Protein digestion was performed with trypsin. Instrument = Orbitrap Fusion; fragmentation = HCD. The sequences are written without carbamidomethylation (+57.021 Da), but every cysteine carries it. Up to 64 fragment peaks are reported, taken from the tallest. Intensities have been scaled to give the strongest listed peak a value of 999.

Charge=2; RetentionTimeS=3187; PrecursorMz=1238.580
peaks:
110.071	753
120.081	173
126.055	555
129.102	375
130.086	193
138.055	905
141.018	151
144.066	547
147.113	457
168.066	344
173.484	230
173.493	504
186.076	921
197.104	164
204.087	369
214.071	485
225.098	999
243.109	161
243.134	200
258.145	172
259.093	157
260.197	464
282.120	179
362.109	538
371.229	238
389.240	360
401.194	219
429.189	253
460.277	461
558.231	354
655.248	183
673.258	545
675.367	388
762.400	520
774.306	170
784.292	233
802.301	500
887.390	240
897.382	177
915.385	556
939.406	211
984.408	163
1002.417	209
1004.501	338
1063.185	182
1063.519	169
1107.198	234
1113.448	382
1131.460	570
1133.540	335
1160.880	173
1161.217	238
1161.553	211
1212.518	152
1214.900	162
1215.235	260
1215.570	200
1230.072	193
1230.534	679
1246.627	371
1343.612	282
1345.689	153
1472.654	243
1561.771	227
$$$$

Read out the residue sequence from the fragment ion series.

From precursor m/z 1238.580 and charge 2+, the neutral mass comes to 2475.145 Da.

y-ion ladder, read starting at the C-terminus, from H2O plus a proton (19.018):
y1 147.113: +128.095 = K
y2 260.197: +113.084 = L/I
y3 389.240: +129.043 = E
y4 460.277: +71.037 = A
y6 675.367: +215.090 = a gap (could be N + T, or Q + S, in either order)
y7 762.400: +87.033 = S
y9 1004.501: +242.101 = a gap (could be N + Q, in either order)
y10 1133.540: +129.039 = E
y11 1246.627: +113.087 = L/I
y12 1345.689: +99.062 = V
y14 1561.771: +216.082 = a gap (could be D + T, or E + S, in either order)
The gap from the last y ion to the whole peptide (MH+) is 914.38, which corresponds to residues left unassigned

The b series is read from the N-terminus and starts from a proton (1.007):
b2 225.098: +224.091 = a gap (could be H + S, in either order)
b3 282.120: +57.022 = G
b4 429.189: +147.069 = F
b5 558.231: +129.042 = E
b6 673.258: +115.027 = D
b7 802.301: +129.043 = E
b8 915.385: +113.084 = L/I
b9 1002.417: +87.032 = S
b10 1131.460: +129.043 = E
b11 1230.534: +99.074 = V
b12 1343.612: +113.078 = L/I
b13 1472.654: +129.042 = E

What the steps support is <gap 224.091>GFEDELSEVLE<gap 242.101>S<gap 215.090>AELK; they leave the rest open. Read L as L or I.

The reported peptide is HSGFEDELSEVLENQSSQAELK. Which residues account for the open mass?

Gap 224.091 -> HS (224.091)
Gap 242.101 -> NQ (242.102)
Gap 215.090 -> SQ (215.091)
The peptide's calculated mass is 2475.140 Da.

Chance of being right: 99%
Peak annotations:
110.071	H immonium
120.081	F immonium
129.102	y1-18
130.086	y1-17
147.113	y1
197.104	a2
225.098	b2
243.109	int NQ
243.134	int EL
260.197	y2
282.120	b3
371.229	y3-18
389.240	y3
401.194	a4
429.189	b4
460.277	y4
558.231	b5
655.248	b6-18
673.258	b6
675.367	y6
762.400	y7
774.306	a7
784.292	b7-18
802.301	b7
887.390	a8
897.382	b8-18
915.385	b8
984.408	b9-18
1002.417	b9
1004.501	y9
1113.448	b10-18
1131.460	b10
1133.540	y10
1212.518	b11-18
1230.072	precursor-17^2
1230.534	b11
1246.627	y11
1343.612	b12
1345.689	y12
1472.654	b13
1561.771	y14